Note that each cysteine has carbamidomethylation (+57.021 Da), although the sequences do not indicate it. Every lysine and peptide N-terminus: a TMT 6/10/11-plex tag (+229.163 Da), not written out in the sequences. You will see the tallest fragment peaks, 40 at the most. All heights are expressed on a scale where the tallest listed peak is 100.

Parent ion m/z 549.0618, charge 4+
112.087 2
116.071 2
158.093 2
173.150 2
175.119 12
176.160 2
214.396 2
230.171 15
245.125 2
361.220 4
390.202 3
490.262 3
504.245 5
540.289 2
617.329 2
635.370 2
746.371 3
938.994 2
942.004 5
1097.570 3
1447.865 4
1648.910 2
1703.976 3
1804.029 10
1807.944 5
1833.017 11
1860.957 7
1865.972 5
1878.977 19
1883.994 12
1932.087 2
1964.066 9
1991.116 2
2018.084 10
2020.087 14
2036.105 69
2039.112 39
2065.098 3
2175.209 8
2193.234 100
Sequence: CNLENKKEEVSR
How sure: secure, 99%
Modifications: only the fixed ones; Formula: C84[13C]12H164N23[15N]3O29S; Precursor mass error: -0.5 ppm; Explained intensity: 45%; From protein: Nucleoprotein TPR (TPR, P12270); Observed mass: 2192.218 Da
Annotation: immonium R-NH3 (112.087), y1-NH3 (158.093), y1 (175.119), intact tag (230.171), y2-NH3 (245.125), y3 (361.220), b1 (390.202), y4 (490.262), b2 (504.245), b3 (617.329), b4 (746.371), y8 (1447.865), b8 (1703.976), y11 (1804.029), b9 (1833.017), b10 (1932.087), p (2193.234)

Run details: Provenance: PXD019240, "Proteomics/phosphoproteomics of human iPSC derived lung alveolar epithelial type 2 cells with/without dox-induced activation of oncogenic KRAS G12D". Derived from Homo sapiens. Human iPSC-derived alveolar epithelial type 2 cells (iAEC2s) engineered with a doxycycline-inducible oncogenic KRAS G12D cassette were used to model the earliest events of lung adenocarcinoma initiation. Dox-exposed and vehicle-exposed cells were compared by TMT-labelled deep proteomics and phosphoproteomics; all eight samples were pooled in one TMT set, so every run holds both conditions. The sample: strain: iPSC line with NKX2-1 GFP and SFTPC tdTomato reporters; material: iPSC-derived alveolar epithelial type 2 cells; genotype: doxycycline-inducible KRAS G12D in AAVS1; extract: whole proteome; tmt mix: doxycycline vs vehicle. The proteins were cleaved with trypsin. Instrument | Q Exactive HF-X. Multiply charged fragments may be listed at their singly charged m/z, since the data were charge-deconvoluted.